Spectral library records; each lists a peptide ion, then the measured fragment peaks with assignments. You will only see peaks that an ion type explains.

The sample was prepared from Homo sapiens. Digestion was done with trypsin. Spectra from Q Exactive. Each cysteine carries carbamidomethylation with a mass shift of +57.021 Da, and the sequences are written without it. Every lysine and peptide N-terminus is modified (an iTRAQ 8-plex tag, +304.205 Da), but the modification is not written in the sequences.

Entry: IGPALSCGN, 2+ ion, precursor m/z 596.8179
    (133.043 24) <imm. C(cam)>
    (133.061 41) <y1>
    (173.056 50) <y2-NH3>
    (190.082 13) <y2>
    (305.211 50) <tag ion>
    (350.113 14) <y3>
    (390.299 16) <a1>
    (418.296 100) <b1>
    (475.316 62) <b2>
    (643.407 85) <b4>
Assignment confidence: near certain, 99%